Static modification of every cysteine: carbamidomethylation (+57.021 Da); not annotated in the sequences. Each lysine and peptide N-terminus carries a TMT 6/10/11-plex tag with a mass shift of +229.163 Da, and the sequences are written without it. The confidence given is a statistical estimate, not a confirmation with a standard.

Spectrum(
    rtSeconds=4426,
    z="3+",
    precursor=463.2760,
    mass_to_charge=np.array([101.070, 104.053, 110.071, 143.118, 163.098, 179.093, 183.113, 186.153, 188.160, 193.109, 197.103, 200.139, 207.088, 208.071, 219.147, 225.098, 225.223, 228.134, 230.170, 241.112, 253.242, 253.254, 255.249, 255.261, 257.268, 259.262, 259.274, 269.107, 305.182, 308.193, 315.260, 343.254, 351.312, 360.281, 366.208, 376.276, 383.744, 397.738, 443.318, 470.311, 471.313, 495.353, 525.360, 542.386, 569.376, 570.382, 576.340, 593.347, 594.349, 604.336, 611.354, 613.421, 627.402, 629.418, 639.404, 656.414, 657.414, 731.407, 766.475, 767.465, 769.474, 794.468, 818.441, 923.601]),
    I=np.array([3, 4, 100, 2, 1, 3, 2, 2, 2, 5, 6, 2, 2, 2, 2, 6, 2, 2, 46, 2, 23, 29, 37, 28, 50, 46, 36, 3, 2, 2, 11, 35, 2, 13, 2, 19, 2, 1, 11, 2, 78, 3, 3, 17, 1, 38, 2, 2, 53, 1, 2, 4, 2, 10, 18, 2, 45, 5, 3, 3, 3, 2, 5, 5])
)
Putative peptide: LQVSHMSK [0.99]
Modifications: only the fixed ones
Elemental formula: C55[13C]8H108N14[15N]2O16S
Monoisotopic mass: 1386.8059 Da
Mass error: +0.2 ppm
Explained intensity: 62%
Bond coverage: 6 of 7
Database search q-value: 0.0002
From protein: Vitellogenin (MGAL_10B083961, A0A8B6F3S5)
Protein positions: 1942-1949
Fragment annotation: y(1) = 376.276, y(3) = 594.349, y(4) = 731.407, y(4)^2 = 366.208, y(5) = 818.441, b(1) = 343.254, b(2) = 471.313, b(3) = 570.382, b(4) = 657.414, b(5) = 794.468, b(5)^2 = 397.738, y(3)-H2O = 576.340, b(4)-H2O = 639.404, a(1) = 315.260, a(2) = 443.318, a(3) = 542.386, a(4) = 629.418, a(5) = 766.475, int SH-CO = 197.103, int QV-CO = 200.139, int SH-H2O = 207.088, int SH = 225.098, int QV = 228.134, int HM-CO = 241.112, int HM = 269.107, imm(Q) = 101.070, imm(M) = 104.053, imm(H) = 110.071, tag ion = 230.170

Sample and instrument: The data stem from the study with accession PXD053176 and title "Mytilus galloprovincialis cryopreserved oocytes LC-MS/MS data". Sample from Mytilus galloprovincialis. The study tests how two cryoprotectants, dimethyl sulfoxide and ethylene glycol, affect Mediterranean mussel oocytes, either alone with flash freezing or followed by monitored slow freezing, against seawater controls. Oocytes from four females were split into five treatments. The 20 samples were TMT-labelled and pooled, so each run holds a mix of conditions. Recorded for this sample: material: oocytes; multiplexed conditions: seawater control, DMSO 1.5 M, ethylene glycol 1.5 M, each cryoprotectant with flash freezing or monitored slow freezing; fraction: 6. Proteins were cut into peptides with trypsin. The mass spectrometer was LTQ Orbitrap Elite.